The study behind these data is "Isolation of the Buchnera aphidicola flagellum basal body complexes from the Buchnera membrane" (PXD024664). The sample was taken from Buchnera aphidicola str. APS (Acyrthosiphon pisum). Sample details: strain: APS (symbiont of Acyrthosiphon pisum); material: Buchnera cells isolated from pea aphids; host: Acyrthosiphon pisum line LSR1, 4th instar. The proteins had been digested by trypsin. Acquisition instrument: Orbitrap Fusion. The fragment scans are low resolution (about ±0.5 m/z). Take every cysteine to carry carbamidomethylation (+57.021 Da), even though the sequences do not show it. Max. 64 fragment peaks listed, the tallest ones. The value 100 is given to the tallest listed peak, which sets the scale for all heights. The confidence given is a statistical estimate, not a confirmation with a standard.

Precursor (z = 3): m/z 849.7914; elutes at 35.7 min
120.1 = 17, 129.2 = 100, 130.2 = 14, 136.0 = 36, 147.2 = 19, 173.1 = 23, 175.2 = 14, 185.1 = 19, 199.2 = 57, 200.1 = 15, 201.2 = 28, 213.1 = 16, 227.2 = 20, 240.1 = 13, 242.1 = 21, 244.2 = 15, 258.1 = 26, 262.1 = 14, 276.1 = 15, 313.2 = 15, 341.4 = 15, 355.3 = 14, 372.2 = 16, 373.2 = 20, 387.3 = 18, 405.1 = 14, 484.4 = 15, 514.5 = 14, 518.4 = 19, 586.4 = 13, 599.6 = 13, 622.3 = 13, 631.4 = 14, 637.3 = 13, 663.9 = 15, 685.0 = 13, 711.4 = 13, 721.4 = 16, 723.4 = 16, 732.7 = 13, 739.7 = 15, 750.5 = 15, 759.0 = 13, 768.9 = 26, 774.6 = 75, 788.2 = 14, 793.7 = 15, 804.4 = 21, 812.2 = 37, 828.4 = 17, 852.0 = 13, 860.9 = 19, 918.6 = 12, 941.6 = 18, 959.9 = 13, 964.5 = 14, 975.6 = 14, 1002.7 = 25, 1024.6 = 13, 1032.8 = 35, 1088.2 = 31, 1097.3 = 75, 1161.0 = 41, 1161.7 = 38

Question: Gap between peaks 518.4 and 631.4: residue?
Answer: That is a gap of 113.0, so it matches leucine or isoleucine (L/I) (residue mass 113.1).

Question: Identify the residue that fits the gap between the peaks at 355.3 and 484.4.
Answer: With a residue mass of 129.0, glutamate (E) matches the gap of 129.1.

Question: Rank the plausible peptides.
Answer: ILKEDLDLYQSNIKENLIEEK (99%)

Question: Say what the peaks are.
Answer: 147.2 [y1], 276.1 [y2], 518.4 [y4], 631.4 [y5], 373.2 [y6 2+], 1002.7 [y8], 723.4 [y12 2+], 804.4 [y13 2+], 860.9 [y14 2+], 918.6 [y15 2+], 1032.8 [y17 2+], 1097.3 [y18 2+], 1161.0 [y19 2+], 774.6 [y19 3+], 812.2 [y20 3+], 227.2 [b2], 355.3 [b3], 484.4 [b4], 129.2 [y1-H2O], 258.1 [y2-H2O], 387.3 [y3-H2O], 1088.2 [y18-H2O 2+], 199.2 [a2], 136.0 [immonium Y]

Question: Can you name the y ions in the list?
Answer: y1, y2, y4, y5, y6, y8, y12, y13, y14, y15, y17, y18, y19 and y20.